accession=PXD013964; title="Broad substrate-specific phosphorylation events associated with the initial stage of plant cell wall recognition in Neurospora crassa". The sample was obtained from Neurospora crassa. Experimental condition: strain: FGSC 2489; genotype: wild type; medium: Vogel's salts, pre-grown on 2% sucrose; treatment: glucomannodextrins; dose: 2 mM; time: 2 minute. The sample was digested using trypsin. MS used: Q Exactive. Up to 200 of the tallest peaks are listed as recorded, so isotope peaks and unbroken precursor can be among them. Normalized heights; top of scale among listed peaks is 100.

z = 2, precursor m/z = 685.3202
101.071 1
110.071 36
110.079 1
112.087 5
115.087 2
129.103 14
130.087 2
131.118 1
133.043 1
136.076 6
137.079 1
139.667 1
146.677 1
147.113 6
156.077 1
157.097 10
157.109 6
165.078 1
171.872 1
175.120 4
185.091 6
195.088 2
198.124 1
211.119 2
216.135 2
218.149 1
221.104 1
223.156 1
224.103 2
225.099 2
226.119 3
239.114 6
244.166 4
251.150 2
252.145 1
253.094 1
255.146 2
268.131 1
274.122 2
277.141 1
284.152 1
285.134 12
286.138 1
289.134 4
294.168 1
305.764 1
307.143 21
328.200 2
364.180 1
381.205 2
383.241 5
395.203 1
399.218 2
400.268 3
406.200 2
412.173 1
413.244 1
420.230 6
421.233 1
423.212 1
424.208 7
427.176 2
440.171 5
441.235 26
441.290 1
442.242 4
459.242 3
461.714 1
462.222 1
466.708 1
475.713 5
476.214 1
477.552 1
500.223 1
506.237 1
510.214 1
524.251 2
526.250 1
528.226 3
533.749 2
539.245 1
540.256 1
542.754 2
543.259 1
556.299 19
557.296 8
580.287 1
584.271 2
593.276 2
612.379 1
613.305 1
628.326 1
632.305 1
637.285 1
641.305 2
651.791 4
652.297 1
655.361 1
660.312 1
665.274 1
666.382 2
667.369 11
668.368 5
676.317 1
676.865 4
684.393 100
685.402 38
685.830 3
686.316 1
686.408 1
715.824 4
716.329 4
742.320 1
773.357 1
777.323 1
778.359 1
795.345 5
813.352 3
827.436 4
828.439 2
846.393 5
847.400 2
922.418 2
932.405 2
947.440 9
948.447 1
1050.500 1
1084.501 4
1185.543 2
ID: SPTHTMSAHLC(+57.02)K [high, 99%]
Molecular formula: C56H92N18O18S2 | Calculated monoisotopic mass: 1368.6278 Da | Precursor error: -1.5 ppm | Intensity explained: 30% | Source protein: Uncharacterized protein (NCU11338, A7UWV3) | Location: 2-13
Matched peaks: 110.071 = imm(H) | 307.143 = y(2) | 129.103 = y(1)-H2O | 157.097 = a(2) | 947.440 = y(8) | 185.091 = b(2) | 147.113 = y(1) | 420.230 = y(3) | 846.393 = y(7) | 475.713 = b(9)^2 | 795.345 = b(8)-H2O | 289.134 = y(2)-H2O | 1084.501 = y(9) | 813.352 = b(8) | 130.087 = y(1)-NH3 | 524.251 = b(5) | 584.271 = y(10)-H2O^2 | 1185.543 = y(10) | 533.749 = y(9)-H2O^2 | 542.754 = y(9)^2 | 847.400 = y(7) isotope | 932.405 = b(9)-H2O | 593.276 = y(10)^2 | 427.176 = internal-MSAH | 506.237 = b(5)-H2O | 628.326 = y(5) | 476.214 = b(9)^2 isotope | 133.043 = imm(C(cam)) | 637.285 = b(6)-H2O | 948.447 = y(8) isotope | 676.317 = precursor-H2O^2 | 268.131 = b(3)-H2O | 466.708 = b(9)-H2O^2 | 742.320 = b(7) | 421.233 = y(3) isotope | 543.259 = y(9)^2 isotope | 540.256 = y(4)-NH3